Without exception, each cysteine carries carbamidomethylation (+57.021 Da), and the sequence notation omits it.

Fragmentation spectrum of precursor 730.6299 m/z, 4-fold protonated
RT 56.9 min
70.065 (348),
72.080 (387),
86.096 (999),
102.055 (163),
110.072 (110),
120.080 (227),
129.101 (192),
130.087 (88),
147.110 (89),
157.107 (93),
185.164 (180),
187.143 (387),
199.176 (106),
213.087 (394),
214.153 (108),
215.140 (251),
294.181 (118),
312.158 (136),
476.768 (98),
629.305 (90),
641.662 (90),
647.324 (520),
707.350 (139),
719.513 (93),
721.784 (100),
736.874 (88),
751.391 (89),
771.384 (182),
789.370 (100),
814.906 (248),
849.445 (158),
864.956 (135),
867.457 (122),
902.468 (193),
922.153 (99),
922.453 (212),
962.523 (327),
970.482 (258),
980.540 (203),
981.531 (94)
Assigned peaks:
294.181: y(2) +FK
751.391: y(6)
771.384: y(13)^2
814.906: y(14)^2 +S
970.482: y(17)^2 +PDV
647.324: y(17)^3
902.468: y(24)^3
215.140: b(2) +TI
867.457: b(8)
980.540: b(9) +L
129.101: y(1)-H2O
130.087: y(1)-NH3
849.445: b(8)-H2O
962.523: b(9)-H2O
187.143: a(2)
213.087: internal PD
70.065: imm P
72.080: imm V
86.096: imm L/I
102.055: imm E
110.072: imm H
120.080: imm F
Shortlist:
1) TIVLHDTSLPDVSATDFEKVDLTQFK 0.90
Molecular formula: C131H207N31O44 | Mass error: -0.3 ppm | Share of listed intensity explained: 74% | Bonds covered: 7 of 25 | Protein's organism: Homo sapiens | Precursor neutral mass: 2918.490 Da

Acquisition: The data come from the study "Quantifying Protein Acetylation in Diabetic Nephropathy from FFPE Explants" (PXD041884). The sample comes from Homo sapiens. Recorded for this sample: material: kidney explant tissue (formalin-fixed paraffin-embedded); clinical group: non-diabetic control. The sample was digested using trypsin. The measurements used 6550 iFunnel Q-TOF LC/MS as the mass spectrometer and CID for fragmentation.